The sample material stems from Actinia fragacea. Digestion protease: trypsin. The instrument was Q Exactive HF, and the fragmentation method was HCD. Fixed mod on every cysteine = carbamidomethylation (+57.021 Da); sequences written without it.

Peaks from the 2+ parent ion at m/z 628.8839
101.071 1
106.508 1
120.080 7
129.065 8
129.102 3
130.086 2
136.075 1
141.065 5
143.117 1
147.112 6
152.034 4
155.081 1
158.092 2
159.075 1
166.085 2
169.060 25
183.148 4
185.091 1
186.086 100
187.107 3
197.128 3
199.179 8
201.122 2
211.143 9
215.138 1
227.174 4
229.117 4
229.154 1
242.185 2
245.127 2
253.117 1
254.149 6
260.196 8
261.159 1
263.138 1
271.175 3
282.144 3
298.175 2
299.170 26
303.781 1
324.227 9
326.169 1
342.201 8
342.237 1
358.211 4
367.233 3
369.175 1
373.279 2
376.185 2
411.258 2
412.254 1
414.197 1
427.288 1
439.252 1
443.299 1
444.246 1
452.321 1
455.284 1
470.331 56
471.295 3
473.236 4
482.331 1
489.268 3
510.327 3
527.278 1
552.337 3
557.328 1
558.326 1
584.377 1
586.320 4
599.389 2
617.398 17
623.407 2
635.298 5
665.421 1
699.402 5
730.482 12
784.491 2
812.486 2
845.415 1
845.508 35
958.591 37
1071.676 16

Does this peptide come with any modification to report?
None.

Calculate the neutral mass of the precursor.
Evaluating 2 × (m/z − 1.00728) gives 1255.753 Da.

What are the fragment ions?
147.112 is y1, 260.196 is y2, 373.279 is y3, 470.331 is y4, 617.398 is y5, 730.482 is y6, 845.508 is y7, 958.591 is y8, 1071.676 is y9, 186.086 is b2, 299.170 is b3, 412.254 is b4, 527.278 is b5, 129.102 is y1-H2O, 130.086 is y1-NH3, 242.185 is y2-H2O, 452.321 is y4-H2O, 169.060 is b2-NH3, 282.144 is b3-NH3, 158.092 is a2, 271.175 is a3, 183.148 is int(PL-CO), 199.179 is int(IL-CO), 201.122 is int(LD-CO), 211.143 is int(PL), 227.174 is int(IL), 229.117 is int(LD), 245.127 is int(FP), 261.159 is int(IF), 324.227 is int(PLL), 342.201 is int(ILD), 358.211 is int(IFP), 376.185 is int(DIF), 455.284 is int(ILDI), 471.295 is int(IFPL), 473.236 is int(DIFP), 489.268 is int(LDIF), 101.071 is imm Q, 120.080 is imm F

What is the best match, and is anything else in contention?
GQILDIFPLLK (0.99)